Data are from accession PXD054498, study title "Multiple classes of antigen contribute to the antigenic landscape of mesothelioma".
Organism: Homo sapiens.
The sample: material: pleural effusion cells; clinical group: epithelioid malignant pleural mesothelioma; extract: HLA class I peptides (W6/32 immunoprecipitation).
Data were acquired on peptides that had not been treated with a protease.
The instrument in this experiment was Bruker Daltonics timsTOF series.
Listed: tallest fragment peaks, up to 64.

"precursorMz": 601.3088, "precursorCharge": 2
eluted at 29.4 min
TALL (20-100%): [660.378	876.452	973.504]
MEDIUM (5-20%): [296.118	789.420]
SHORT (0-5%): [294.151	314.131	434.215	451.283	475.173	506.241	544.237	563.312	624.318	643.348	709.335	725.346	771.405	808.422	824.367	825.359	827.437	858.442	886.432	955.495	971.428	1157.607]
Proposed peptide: EVPSEPGRLAF (confidence 0.99)
Precursor error: -9.0 ppm | Bonds covered: 4 of 10 | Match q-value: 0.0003 | Protein's organism: Homo sapiens | Residues whose order the peaks leave open: E1-V2, P6-F11
Marked peaks: 296.118 int. PSE-H2O, 314.131 int. PSE, 643.348 y6-NH3, 660.378 y6, 771.405 y7-H2O, 789.420 y7, 858.442 y8-H2O, 876.452 y8, 955.495 y9-H2O, 973.504 y9